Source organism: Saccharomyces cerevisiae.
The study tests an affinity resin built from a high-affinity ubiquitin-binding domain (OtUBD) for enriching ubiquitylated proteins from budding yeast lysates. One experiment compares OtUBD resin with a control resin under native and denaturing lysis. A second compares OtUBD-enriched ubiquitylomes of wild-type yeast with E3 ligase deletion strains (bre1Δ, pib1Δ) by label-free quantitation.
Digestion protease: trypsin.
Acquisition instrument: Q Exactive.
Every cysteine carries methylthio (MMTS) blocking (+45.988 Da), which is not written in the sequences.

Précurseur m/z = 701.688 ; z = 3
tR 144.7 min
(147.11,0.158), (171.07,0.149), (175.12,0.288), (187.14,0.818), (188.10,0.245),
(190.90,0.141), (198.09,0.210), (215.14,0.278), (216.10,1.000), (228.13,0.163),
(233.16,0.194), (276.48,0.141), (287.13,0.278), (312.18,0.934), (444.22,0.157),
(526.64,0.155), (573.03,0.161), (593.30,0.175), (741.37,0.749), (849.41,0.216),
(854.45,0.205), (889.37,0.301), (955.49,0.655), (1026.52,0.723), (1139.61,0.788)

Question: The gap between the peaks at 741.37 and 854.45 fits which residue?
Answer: The gap equals 113.08 and corresponds to leucine or isoleucine (L/I), which has a residue mass of 113.08.

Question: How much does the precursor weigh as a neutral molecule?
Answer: Taking the proton mass 1.00728 off the m/z and then multiplying by 3 gives 2102.042 Da.

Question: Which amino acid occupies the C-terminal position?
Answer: Arginine, written R.

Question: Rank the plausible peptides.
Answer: NTAFSTDNILATINTVDHR (high, 99%)

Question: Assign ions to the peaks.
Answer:
y1	175.12
y2	312.18
y6	741.37
y7	854.45
y8	955.49
y9	1026.52
y10	1139.61
b2	216.10
b3	287.13
b2-H2O	198.09
a2	188.10
int TI-CO	187.14
int TI	215.14
int NI	228.13

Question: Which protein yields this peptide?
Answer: Inner centromere protein SLI15 (SLI15, P38283), residues 593 to 611.